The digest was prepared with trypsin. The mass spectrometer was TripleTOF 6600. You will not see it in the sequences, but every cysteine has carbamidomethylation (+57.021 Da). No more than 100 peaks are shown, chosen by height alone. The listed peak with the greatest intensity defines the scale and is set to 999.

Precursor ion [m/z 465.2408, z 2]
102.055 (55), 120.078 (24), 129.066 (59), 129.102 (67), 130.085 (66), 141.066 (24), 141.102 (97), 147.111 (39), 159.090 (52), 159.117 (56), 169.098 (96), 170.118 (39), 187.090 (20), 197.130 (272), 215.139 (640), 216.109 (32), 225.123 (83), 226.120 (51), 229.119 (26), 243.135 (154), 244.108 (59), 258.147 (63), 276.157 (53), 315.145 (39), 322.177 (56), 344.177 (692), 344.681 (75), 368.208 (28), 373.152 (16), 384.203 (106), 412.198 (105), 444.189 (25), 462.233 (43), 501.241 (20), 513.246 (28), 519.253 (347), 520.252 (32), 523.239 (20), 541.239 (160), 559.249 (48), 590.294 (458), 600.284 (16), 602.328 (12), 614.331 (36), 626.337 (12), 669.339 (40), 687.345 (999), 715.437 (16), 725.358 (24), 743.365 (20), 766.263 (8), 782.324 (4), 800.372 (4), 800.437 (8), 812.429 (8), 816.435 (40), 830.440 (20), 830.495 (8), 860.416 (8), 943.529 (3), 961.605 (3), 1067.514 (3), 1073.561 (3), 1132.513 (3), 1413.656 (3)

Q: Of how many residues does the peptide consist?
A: Peptide length = 8 residues.

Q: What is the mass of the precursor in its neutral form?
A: Taking the proton mass 1.00728 off the m/z and then multiplying by 2 gives 928.467 Da.

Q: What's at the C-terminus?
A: Lysine, written K.

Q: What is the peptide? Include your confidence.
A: ELPAGWEK
Confidence: secure, 99%

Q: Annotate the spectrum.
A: 687.345 y6, 344.177 y6++, 215.139 a2, 590.294 y5, 519.253 y4, 541.239 int PAGWE, 243.135 b2, 412.198 int PAGW, 141.102 int PA-CO, 169.098 int PA, 225.123 b2-H2O, 344.681 y6++ iso1, 129.102 y1-H2O, 130.085 y1-NH3, 258.147 y2-H2O, 129.066 int AG, 244.108 int GW, 322.177 b3-H2O, 102.055 a1, 276.157 y2, 159.090 imm W, 226.120 int PAG, 462.233 y3, 669.339 y6-H2O, 147.111 y1, 315.145 int AGW, 520.252 y4 iso1, 444.189 int AGWE, 501.241 y4-H2O, 373.152 int GWE, 800.437 y7